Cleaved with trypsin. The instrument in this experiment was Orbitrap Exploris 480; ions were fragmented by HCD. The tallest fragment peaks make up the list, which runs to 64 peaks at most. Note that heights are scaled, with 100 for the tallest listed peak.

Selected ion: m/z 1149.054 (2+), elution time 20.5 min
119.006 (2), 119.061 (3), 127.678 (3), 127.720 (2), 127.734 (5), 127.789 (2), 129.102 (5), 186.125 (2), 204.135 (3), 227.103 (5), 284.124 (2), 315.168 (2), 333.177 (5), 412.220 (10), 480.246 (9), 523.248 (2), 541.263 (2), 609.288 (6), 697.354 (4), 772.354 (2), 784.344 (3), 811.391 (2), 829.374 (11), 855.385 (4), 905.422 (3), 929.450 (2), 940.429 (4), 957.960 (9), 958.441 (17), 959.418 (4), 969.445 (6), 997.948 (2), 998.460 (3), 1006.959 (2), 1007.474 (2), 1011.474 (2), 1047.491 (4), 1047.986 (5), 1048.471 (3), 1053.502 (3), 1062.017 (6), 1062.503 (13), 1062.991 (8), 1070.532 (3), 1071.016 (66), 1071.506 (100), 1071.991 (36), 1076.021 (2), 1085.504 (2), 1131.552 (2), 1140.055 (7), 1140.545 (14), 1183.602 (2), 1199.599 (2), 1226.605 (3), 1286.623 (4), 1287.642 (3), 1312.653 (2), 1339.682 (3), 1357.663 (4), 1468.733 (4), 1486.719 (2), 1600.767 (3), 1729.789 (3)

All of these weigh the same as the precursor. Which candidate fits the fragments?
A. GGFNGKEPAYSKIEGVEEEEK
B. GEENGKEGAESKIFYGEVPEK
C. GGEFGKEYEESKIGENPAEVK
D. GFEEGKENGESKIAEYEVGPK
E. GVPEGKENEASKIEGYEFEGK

Answer: E, GVPEGKENEASKIEGYEFEGK.

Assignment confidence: 99%
Peak identities: a2 at 129.10, y2-H2O at 186.13, y2 at 204.14, int. PE at 227.10, int. PEG at 284.12, y3-H2O at 315.17, y3 at 333.18, int. PEGK at 412.22, y4 at 480.25, int. PEGKE at 541.26, y5 at 609.29, b7 at 697.35, y6 at 772.35, b8 at 811.39, y7 at 829.37, y16++ at 929.45, b9 at 940.43, y17++ at 957.96, b10 at 1011.47, b19++ at 1047.49, b19++ M+1 at 1047.99, y9-H2O at 1053.50, y19-NH3++ at 1062.50, y19++ at 1071.02, y9 at 1071.51, prec-H2O++ at 1140.06, prec-NH3++ at 1140.55, y10 at 1199.60, b12 at 1226.61, y11 at 1286.62, b13 at 1339.68, y12 at 1357.66, b14 at 1468.73, y13 at 1486.72, y14 at 1600.77, y15 at 1729.79